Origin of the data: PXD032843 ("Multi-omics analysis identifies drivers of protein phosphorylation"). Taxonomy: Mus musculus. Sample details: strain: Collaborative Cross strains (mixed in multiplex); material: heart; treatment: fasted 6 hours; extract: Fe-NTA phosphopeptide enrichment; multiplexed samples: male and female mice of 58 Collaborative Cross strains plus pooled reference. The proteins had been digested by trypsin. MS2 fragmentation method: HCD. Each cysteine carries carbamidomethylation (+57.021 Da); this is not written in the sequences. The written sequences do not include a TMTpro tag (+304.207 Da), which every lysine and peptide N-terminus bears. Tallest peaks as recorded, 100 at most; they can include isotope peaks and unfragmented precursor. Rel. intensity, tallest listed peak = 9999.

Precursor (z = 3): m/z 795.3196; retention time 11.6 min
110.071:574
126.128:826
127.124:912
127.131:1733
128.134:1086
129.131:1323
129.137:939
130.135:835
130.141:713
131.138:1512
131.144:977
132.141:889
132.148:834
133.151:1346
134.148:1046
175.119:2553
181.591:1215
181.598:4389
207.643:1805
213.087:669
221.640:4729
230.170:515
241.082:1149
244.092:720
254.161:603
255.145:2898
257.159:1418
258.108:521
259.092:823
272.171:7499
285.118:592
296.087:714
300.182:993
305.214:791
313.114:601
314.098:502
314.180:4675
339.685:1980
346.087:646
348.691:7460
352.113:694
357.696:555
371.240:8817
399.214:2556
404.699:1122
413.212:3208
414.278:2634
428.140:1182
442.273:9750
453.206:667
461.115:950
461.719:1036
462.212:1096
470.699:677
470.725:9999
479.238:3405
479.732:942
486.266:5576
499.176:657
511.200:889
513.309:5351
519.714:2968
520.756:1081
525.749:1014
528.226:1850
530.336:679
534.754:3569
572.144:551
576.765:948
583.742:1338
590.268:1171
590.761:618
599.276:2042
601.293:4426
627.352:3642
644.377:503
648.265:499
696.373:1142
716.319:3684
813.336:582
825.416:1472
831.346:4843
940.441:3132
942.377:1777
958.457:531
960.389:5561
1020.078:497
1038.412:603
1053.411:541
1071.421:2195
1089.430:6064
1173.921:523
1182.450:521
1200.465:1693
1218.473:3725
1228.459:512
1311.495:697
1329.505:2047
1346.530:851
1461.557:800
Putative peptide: HANS[+79.9663]EDQEEEDDDDVPR
How sure: 99%
Modifications: phosphorylation on S4
Molecular formula: C85[13C]7H140N25[15N]2O45P
Calculated mass: 2382.9410 Da
Mass error: -1.7 ppm
Backbone bonds with an ion: 15 of 16
Organism: Mus musculus
Neutral mass: 2382.937 Da
Residues whose order the peaks leave open: S4-E5
Fragment matches: y1 175.119, y2 272.171, y3 371.240, y4 486.266, y5 601.293, y6 716.319, y7 831.346, y8 960.389, y9 1089.430, y10 1218.473, y11 1346.530, y12 1461.557, b1 442.273, b1^2+ 221.640, b2 513.309, b2^2+ 257.159, b3 627.352, b3^2+ 314.180, b6 1038.412, b6^2+ 519.714, b7^2+ 583.742, b8^2+ 648.265, y2-H2O 254.161, y2-NH3 255.145, y7-H2O 813.336, y8-H2O 942.377, y9-H2O 1071.421, y10-H2O 1200.465, y11-NH3 1329.505, b4-H3PO4 696.373, b4-H3PO4^2+ 348.691, b5-H3PO4 825.416, b5-H3PO4^2+ 413.212, b6-H3PO4 940.441, b6-H3PO4^2+ 470.725, b6-NH3^2+ 511.200, b7-H3PO4^2+ 534.754, b8-H3PO4^2+ 599.276, a1 414.278, int EE-H2O 241.082, int DQ 244.092, int QE 258.108, int EE 259.092, int DDD 346.087, int DDDD 461.115, H immonium 110.071, whole tag 305.214, reporter 126.128, reporter 127.124, reporter 127.131, reporter 128.134, reporter 129.131, reporter 129.137, reporter 130.135, reporter 130.141, reporter 131.138, reporter 131.144, reporter 132.141, reporter 132.148, reporter 133.151, reporter 134.148